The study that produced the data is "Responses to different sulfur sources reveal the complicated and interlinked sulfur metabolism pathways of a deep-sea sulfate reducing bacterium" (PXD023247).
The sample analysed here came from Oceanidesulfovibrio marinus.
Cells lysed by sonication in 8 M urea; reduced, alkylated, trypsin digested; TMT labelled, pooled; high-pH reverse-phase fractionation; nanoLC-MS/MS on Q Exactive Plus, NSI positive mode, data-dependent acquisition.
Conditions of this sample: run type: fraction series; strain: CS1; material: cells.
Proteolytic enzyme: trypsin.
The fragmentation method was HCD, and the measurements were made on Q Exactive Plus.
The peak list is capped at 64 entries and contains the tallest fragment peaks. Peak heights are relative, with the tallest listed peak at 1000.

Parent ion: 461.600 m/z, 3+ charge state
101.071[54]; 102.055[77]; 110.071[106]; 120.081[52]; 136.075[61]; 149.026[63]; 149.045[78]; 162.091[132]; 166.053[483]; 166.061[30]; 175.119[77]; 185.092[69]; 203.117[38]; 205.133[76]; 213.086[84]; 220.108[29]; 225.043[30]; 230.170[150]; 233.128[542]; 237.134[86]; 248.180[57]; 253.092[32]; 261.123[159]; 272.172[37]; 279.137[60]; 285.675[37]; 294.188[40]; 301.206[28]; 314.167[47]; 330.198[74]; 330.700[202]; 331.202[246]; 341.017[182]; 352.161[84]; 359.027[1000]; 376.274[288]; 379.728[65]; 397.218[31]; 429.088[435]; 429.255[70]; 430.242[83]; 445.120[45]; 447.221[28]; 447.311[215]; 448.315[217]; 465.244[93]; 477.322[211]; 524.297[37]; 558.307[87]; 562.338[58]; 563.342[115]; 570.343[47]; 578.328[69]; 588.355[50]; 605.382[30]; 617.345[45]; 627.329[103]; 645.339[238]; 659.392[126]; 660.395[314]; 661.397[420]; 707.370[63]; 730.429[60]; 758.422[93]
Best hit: VHDLIEAQTK[TMT6plex]
Chance of being right: 99%
Lower-ranked matches: nothing close
Chemical formula: C58[13C]4H104N15[15N]O19; Calculated monoisotopic mass: 1381.7768 Da; Backbone bonds with an ion: 8 of 9; Observed mass: 1381.778 Da
Identified fragments:
376.27  y1 +K[TMT6plex]
477.32  y2 +T
605.38  y3 +Q
237.13  b2 +VH
352.16  b3 +D
465.24  b4 +L
233.13  b4^2+
578.33  b5 +I
707.37  b6 +E
588.36  y3-NH3
294.19  y3-H2O^2+
659.39  y4-NH3
330.20  y4-NH3^2+
314.17  IEA internal
101.07  immonium Q
102.06  immonium E
110.07  immonium H
230.17  whole tag